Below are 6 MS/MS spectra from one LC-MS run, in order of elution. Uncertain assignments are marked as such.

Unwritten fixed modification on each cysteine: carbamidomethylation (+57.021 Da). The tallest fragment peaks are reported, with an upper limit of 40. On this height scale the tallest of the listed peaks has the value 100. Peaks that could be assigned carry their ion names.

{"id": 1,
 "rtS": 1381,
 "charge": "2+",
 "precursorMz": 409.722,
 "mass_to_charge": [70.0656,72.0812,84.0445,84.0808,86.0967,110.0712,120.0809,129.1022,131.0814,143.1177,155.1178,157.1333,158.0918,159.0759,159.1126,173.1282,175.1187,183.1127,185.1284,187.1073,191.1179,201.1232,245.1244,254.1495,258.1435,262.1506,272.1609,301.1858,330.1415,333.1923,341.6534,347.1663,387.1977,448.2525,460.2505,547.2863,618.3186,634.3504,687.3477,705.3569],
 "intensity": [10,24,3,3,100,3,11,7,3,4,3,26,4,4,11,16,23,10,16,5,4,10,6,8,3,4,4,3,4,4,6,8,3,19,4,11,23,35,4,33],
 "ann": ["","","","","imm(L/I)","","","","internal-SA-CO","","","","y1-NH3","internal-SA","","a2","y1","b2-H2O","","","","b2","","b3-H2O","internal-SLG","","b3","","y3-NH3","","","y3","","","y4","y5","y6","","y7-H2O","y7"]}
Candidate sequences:
#1 LSASLGDR | 99%
Calculated monoisotopic mass: 817.4294 Da
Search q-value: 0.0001
Peptide ends: one end was not made by the enzyme

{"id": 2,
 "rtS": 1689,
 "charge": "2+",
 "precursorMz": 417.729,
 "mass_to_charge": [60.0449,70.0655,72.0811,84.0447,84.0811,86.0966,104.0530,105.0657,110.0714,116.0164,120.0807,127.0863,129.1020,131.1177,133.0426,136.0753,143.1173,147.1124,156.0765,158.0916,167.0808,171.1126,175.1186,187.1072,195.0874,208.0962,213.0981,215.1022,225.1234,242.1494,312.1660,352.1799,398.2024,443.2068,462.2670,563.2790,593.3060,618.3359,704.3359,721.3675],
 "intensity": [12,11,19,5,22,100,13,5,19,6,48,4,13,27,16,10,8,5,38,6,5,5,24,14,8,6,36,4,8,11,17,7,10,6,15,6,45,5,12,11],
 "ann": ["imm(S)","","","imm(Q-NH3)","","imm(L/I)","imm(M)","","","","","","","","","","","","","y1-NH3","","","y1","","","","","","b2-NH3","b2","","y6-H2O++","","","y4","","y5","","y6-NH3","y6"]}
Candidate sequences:
#1 LQMSSLR | 90%
Calculated monoisotopic mass: 833.4429 Da
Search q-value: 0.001
Protein: Immunoglobulin heavy variable 3-64D (IGHV3-64D, A0A0J9YX35)
Peptide ends: one end was not made by the enzyme

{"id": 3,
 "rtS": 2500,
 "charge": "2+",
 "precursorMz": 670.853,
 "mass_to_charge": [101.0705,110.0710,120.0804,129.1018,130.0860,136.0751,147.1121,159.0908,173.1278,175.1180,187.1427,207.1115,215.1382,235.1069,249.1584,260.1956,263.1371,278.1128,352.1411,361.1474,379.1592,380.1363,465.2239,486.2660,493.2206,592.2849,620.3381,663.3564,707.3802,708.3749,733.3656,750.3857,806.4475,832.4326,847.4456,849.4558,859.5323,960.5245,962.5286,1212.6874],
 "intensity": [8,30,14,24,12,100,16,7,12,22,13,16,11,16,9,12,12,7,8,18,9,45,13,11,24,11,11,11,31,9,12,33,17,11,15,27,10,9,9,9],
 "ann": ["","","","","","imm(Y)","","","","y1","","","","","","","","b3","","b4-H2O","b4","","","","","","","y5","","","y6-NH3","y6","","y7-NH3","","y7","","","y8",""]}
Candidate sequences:
#1 GGYTLVSGYPK(carb)R | 80%

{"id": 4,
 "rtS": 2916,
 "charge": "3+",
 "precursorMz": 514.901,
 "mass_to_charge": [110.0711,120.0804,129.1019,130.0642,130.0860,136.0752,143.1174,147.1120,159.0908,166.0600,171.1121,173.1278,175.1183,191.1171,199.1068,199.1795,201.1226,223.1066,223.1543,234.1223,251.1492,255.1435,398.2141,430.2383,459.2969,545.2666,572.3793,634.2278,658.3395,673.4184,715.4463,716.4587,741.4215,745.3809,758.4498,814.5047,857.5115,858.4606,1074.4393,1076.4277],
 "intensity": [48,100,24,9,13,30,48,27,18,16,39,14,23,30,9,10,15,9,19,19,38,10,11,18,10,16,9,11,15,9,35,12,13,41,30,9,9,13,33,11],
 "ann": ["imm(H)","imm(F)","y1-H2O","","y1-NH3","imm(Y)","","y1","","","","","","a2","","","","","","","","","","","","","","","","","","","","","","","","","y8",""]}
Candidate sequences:
#1 AFLHPEEYDYMK | 55%

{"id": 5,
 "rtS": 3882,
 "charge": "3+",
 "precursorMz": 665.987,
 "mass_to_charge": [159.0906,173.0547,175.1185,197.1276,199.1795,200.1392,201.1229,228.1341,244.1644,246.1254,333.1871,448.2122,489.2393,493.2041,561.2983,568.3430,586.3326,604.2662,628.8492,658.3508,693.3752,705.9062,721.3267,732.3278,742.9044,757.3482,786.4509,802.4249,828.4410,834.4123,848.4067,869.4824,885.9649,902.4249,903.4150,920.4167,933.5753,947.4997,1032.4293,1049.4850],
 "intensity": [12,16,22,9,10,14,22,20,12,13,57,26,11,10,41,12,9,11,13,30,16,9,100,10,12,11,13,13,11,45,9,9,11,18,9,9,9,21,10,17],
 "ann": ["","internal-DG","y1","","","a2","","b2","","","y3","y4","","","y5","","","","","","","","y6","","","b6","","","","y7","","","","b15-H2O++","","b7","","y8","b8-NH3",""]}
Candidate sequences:
#1 NLNEK(carb)DYELLCLDGTR | 85%
Calculated monoisotopic mass: 1994.9368 Da
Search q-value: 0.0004
Protein: Serotransferrin (TF, P02787)

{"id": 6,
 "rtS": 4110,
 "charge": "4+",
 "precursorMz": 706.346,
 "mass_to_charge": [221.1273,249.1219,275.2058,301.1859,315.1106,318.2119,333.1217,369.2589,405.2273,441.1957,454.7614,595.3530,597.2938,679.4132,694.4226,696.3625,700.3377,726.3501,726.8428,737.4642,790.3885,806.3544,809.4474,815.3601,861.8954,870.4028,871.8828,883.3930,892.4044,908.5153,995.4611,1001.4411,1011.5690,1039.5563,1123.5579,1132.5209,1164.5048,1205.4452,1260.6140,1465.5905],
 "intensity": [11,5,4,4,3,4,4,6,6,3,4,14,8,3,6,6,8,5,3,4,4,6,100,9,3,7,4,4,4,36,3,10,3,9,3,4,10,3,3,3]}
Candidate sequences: no peptide assigned

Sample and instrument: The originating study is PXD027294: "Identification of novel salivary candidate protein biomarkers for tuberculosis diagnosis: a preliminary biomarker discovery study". In terms of species, the sample is from Homo sapiens. The sample: material: saliva. Protein digestion was performed with trypsin. For these measurements the instrument was Q Exactive and fragmentation was done by HCD.